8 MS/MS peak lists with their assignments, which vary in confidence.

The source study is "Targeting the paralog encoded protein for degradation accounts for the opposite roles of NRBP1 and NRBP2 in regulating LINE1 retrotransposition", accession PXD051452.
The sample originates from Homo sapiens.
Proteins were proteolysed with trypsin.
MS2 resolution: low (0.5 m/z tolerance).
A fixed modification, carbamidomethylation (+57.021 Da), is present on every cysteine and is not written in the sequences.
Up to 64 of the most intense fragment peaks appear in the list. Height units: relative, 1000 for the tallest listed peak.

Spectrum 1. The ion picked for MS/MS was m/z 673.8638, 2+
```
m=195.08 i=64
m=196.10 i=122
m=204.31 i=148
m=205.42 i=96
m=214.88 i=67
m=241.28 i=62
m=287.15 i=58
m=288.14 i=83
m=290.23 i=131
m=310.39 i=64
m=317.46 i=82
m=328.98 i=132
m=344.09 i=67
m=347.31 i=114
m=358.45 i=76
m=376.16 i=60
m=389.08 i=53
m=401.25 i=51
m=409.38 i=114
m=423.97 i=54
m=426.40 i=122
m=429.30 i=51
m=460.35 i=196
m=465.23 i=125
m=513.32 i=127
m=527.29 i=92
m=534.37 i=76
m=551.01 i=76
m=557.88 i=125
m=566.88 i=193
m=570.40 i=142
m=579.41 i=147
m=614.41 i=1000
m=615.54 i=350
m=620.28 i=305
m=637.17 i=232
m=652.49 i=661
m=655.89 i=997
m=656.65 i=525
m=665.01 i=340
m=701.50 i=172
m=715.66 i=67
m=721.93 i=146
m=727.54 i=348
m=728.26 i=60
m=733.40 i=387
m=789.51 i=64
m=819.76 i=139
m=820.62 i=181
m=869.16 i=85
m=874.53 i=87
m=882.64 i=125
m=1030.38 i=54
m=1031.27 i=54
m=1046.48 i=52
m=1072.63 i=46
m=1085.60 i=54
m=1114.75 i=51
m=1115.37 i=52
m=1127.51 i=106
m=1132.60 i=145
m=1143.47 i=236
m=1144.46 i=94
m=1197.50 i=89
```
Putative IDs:
* DVE(me)DFLSPLLGK | 0.55
* DVED(me)FLSPLLGK | 0.35
Protein match: Large ribosomal subunit protein mL49 (MRPL49, Q13405) | Protein positions: 123-134 | Precursor neutral mass: 1345.713 Da
Fragment assignments, assuming the first: y2 (204.31), y5 (527.29), y10-H2O++ (557.88), y10++ (566.88), y6 (614.41), y6 M+1 (615.54), b5 (620.28), prec-H2O++ (665.01), y7 (727.54), b6 (733.40), y8 (874.53), y10-H2O (1114.75), y10 (1132.60)

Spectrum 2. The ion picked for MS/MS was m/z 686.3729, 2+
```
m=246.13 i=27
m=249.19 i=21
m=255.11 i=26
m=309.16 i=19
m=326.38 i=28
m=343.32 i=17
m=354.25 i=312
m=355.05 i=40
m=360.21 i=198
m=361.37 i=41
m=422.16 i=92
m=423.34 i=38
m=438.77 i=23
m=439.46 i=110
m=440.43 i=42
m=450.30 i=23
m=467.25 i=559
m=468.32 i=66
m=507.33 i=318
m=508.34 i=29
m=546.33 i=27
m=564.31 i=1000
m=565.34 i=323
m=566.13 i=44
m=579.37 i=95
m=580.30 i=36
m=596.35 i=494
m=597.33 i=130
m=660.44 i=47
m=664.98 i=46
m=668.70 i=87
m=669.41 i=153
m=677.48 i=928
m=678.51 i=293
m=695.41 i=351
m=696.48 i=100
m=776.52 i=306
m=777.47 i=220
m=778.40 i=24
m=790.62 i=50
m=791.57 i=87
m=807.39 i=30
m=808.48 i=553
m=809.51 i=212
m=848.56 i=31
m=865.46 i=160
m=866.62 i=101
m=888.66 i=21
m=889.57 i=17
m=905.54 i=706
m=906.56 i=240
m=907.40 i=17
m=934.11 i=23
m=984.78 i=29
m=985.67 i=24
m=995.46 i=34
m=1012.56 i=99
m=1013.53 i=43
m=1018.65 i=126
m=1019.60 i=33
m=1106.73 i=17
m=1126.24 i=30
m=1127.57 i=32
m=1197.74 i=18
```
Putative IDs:
* (+26)-VGGNIEVLGFNAR | 0.90
Calculated mass: 1370.7306 Da | Precursor mass error: +0.4 ppm | Precursor neutral mass: 1370.731 Da
Fragment assignments: y2 (246.13), b4 (354.25), y3 (360.21), y3 M+1 (361.37), b5-NH3 (450.30), b5 (467.25), b5 M+1 (468.32), y4 (507.33), y4 M+1 (508.34), y5-H2O (546.33), y5 (564.31), y5 M+1 (565.34), b6-NH3 (579.37), b6-NH3 M+1 (580.30), b6 (596.35), b6 M+1 (597.33), y6-NH3 (660.44), b7 (695.41), b7 M+1 (696.48), y7 (776.52), b8-H2O (790.62), b8-NH3 (791.57), b8 (808.48), b8 M+1 (809.51), b9-NH3 (848.56), b9 (865.46), b9 M+1 (866.62), y8 (905.54), y8 M+1 (906.56), b10-NH3 (995.46), b10 (1012.56), b10 M+1 (1013.53), y9 (1018.65), y9 M+1 (1019.60), b12 (1197.74)

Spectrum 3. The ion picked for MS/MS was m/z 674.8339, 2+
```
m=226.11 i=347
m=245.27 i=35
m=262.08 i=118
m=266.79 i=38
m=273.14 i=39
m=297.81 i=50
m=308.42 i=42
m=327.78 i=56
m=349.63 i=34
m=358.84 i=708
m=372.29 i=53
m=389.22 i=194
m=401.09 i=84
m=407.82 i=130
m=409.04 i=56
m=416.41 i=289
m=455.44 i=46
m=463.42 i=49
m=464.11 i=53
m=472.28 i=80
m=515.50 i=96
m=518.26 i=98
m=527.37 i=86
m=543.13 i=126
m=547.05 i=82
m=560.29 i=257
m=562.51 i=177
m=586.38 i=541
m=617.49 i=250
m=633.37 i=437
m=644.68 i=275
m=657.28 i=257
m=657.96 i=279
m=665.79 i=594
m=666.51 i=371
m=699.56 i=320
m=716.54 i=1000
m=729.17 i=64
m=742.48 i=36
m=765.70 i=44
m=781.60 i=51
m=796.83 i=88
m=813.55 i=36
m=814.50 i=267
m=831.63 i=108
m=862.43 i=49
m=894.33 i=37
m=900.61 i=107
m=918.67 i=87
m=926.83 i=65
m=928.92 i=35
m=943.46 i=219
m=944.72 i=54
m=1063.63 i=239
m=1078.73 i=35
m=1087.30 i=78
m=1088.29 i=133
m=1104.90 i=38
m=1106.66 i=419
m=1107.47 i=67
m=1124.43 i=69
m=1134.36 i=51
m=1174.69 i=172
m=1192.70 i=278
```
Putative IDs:
* (+26)-AQYEDIANRSR | 0.90
Calculated mass: 1347.6531 Da | Precursor mass error: +0.1 ppm | Precursor neutral mass: 1347.653 Da
Fragment assignments: b2 (226.11), y2-NH3 (245.27), y6++ (358.84), b3-NH3 (372.29), b3 (389.22), y7++ (416.41), b4 (518.26), y9++ (562.51), y5-NH3 (586.38), y10-H2O++ (617.49), b5 (633.37), prec-H2O++ (665.79), y6 (716.54), y7-H2O (813.55), y7-NH3 (814.50), y7 (831.63), y9-NH3 (1106.66), y9-NH3 M+1 (1107.47), b10 (1174.69)

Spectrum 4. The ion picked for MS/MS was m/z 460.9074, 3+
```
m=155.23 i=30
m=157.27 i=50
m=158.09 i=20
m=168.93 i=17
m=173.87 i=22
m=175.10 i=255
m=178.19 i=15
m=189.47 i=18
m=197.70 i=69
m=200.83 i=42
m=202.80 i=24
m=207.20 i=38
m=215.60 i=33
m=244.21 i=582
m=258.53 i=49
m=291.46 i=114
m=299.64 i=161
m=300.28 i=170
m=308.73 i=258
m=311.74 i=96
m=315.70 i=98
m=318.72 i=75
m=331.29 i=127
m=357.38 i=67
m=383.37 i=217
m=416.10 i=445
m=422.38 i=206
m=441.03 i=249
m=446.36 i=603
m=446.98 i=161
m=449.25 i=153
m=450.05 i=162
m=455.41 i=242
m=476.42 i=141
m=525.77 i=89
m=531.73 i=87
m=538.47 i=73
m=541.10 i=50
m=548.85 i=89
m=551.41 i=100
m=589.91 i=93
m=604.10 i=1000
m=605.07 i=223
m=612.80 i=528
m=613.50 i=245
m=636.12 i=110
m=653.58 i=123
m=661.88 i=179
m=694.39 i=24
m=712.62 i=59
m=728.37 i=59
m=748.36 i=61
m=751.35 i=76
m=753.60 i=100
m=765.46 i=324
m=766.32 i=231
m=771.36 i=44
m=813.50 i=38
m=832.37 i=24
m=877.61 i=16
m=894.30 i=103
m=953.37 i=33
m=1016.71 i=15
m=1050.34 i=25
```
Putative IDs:
* RQHEAE(me)EGVRR | 0.50
* RQHEAEE(me)GVRR | 0.20
Precursor neutral mass: 1379.700 Da
Fragment assignments, assuming the first: y1 (175.10), y4++ (244.21), y5++ (308.73), b5++ (311.74), y2 (331.29), b6++ (383.37), y7++ (416.10), b3 (422.38), b8++ (476.42), b9++ (525.77), y9++ (548.85), b4 (551.41), b10++ (604.10), y10++ (612.80), b6-NH3 (748.36), b6 (765.46), y7-NH3 (813.50), b7 (894.30)

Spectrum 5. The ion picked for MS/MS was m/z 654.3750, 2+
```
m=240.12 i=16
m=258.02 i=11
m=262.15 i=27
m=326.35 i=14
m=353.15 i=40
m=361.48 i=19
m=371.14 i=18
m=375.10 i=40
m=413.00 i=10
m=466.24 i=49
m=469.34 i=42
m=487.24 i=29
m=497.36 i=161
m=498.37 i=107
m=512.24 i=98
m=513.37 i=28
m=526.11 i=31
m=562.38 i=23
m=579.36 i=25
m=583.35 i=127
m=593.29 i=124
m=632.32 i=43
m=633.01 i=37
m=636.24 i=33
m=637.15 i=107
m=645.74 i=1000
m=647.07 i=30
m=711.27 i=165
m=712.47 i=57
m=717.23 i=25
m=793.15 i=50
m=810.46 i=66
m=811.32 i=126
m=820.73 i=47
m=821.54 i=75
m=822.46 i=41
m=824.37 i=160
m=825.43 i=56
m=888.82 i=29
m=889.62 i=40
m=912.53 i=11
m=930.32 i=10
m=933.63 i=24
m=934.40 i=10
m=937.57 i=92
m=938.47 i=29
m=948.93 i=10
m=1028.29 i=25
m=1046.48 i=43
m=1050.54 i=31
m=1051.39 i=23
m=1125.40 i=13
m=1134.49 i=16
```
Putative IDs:
* (ac)-TNLLLQAHLSR | 0.75
Precursor neutral mass: 1306.735 Da
Fragment assignments: b2 (258.02), y2 (262.15), b3-H2O (353.15), b3 (371.14), y3 (375.10), b4-H2O (466.24), y8++ (469.34), y4 (512.24), y4 M+1 (513.37), b5-H2O (579.36), y5 (583.35), prec-H2O++ (645.74), y6 (711.27), y7 (824.37), y7 M+1 (825.43), y8 (937.57), y8 M+1 (938.47), b9 (1046.48), y9 (1050.54), y9 M+1 (1051.39)

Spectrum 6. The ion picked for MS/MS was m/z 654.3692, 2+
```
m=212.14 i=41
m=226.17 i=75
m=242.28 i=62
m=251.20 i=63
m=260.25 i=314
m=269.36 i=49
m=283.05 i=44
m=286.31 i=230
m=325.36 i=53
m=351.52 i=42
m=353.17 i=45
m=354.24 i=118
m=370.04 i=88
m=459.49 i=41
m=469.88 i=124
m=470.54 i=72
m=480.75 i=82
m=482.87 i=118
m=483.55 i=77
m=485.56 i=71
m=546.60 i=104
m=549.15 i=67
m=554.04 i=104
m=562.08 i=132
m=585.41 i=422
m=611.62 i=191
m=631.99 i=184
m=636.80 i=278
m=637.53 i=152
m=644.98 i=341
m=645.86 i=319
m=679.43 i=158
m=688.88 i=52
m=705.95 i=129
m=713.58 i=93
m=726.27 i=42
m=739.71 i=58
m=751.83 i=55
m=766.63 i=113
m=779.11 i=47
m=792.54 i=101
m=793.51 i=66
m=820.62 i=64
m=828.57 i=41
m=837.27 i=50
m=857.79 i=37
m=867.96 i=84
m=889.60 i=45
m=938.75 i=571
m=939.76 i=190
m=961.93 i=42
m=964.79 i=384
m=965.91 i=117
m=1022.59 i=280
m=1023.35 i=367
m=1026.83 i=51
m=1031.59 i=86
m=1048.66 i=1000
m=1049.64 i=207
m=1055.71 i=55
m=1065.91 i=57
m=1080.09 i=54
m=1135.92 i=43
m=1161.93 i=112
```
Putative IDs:
* (+26)-ANASPQKPLDLK | 0.75
Precursor neutral mass: 1306.724 Da
Fragment assignments: b2 (212.14), y2-H2O (242.28), y2 (260.25), b4-NH3 (353.17), y8++ (469.88), y10++ (549.15), y5 (585.41), prec-H2O++ (644.98), y6 (713.58), a8 (792.54), b8 (820.62), y8 (938.75), y8 M+1 (939.76), b10-NH3 (1031.59), b10 (1048.66), b10 M+1 (1049.64)

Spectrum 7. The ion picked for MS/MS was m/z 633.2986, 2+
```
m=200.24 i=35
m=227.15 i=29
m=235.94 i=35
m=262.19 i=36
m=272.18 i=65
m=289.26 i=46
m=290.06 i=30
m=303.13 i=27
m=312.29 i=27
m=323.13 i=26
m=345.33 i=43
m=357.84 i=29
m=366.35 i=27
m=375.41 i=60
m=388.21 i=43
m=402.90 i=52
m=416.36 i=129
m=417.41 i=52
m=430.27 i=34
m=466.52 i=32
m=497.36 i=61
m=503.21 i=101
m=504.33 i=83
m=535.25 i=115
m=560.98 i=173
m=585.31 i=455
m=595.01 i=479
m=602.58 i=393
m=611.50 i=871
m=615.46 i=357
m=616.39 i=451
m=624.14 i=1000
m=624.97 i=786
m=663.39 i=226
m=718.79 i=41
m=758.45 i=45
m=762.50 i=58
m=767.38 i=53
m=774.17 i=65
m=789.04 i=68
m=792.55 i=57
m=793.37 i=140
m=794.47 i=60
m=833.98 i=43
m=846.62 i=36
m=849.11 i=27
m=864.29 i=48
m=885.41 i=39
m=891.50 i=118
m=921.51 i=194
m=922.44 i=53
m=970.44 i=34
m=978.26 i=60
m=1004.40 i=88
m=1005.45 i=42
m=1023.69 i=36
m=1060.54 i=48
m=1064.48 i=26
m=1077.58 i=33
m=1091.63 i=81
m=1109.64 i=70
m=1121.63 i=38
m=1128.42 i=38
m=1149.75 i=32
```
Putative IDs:
* TSRQECQ(deam)LSR | 0.80
* TSRQ(deam)ECQLSR | 0.15
Protein match: KN motif and ankyrin repeat domain-containing protein 2 (KANK2, Q63ZY3) | Protein positions: 557-566 | Precursor neutral mass: 1264.583 Da
Fragment assignments, assuming the first: y2 (262.19), b3 (345.33), y3 (375.41), b8++ (503.21), b5-NH3 (585.31), b5 (602.58), prec-H2O++ (624.14), b6 (762.50), y6 (793.37), y6 M+1 (794.47), b7 (891.50), y7 (921.51), y7 M+1 (922.44), b8 (1004.40), b8 M+1 (1005.45), y8-NH3 (1060.54), y8 (1077.58), b9 (1091.63)

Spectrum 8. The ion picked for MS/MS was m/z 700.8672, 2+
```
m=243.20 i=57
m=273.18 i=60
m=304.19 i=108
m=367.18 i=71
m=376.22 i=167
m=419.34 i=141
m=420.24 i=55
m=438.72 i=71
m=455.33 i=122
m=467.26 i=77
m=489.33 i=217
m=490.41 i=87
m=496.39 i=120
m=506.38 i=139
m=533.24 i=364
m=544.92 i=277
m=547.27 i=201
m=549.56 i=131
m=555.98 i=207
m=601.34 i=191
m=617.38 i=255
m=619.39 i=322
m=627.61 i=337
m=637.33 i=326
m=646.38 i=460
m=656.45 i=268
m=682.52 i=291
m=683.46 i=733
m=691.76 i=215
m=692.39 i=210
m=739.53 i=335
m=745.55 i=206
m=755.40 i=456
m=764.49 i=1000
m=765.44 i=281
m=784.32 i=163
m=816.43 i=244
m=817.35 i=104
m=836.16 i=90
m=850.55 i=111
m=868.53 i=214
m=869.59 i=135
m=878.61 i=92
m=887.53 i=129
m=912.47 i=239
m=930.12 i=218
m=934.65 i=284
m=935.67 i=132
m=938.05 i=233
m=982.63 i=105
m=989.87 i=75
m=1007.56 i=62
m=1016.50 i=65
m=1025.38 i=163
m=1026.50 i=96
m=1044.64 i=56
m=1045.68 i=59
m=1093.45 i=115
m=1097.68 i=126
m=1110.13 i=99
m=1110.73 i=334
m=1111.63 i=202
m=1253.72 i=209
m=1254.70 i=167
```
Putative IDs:
* EAALEAAVLNKE(me)E | 0.75
* EAALEAAVLNKEE(me) | 0.15
Protein match: Constitutive coactivator of PPAR-gamma-like protein 1 (FAM120A, Q9NZB2) | Protein positions: 1106-1118 | Precursor neutral mass: 1399.720 Da
Fragment assignments, assuming the first: y2-H2O (273.18), b4-H2O (367.18), y3 (419.34), y3 M+1 (420.24), y4 (533.24), b11++ (555.98), b12++ or y12-H2O++ (627.61), y5 (646.38), b7 (656.45), prec-H2O++ (691.76), y6 (745.55), b8 (755.40), y7 (816.43), y7 M+1 (817.35), b9-H2O (850.55), b9 (868.53), b9 M+1 (869.59), y8 (887.53), b10 (982.63), y9 (1016.50), b11 (1110.73), b12 (1253.72)